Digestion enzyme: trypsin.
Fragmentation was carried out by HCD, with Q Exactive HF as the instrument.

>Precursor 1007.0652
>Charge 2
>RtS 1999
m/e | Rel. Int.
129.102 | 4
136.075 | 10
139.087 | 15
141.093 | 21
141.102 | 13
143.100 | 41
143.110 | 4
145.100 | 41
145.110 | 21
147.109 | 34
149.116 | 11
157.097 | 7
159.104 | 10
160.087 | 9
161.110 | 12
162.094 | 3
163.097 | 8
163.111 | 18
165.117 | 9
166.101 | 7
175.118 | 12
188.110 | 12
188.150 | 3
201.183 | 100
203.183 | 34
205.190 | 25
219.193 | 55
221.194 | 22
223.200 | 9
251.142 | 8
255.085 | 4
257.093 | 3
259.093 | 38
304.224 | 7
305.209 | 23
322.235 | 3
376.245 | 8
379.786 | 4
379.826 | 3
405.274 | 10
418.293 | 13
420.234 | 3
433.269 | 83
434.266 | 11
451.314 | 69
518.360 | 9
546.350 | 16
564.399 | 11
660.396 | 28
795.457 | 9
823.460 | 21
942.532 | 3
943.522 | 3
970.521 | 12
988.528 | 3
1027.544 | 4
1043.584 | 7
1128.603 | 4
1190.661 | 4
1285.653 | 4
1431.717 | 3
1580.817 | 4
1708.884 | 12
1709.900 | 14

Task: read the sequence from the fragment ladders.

Precursor: m/z 1007.0652; charge: 2+; neutral mass: 2012.116 Da.

y series | from C-terminus | start H2O + H+ (19.018):
y1 451.314: +432.296 = K(+304.21)
y2 564.399: +113.085 = L/I
y ion 1043.584: +479.185 = a gap of unknown composition
y ion 1190.661: +147.077 = F
Mass difference, last y ion to MH+: 822.46 = a gap of unknown composition

With a proton (1.007) as the starting point, the b ladder from the N-terminus reads:
b1 433.269: +432.262 = Q with the terminal +304.21
b2 546.350: +113.081 = L/I
b3 660.396: +114.046 = N
b4 823.460: +163.064 = Y
b5 970.521: +147.061 = F
b6 1027.544: +57.023 = G
b7 1128.603: +101.059 = T

From b 1128.603, y 564.399 and the neutral mass: 321.13 = a gap of unknown composition

Partial sequence: [iTRAQ8plex]-QLNYFGT(321.13 Da)LK[iTRAQ8plex]. L = Leu or Ile.

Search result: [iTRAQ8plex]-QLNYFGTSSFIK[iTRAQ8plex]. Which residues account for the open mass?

321.13 = SSF (calculated 321.132)
Peptide mass: 2012.119 Da (calculated).

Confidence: almost certain
Annotation:
* 451.314 = y1
* 564.399 = y2
* 1043.584 = y7
* 1190.661 = y8
* 433.269 = b1
* 546.350 = b2
* 660.396 = b3
* 823.460 = b4
* 970.521 = b5
* 1027.544 = b6
* 1128.603 = b7
* 1431.717 = b10-H2O
* 405.274 = a1
* 518.360 = a2
* 795.457 = a4
* 942.532 = a5
* 136.075 = Y immonium
* 305.209 = intact tag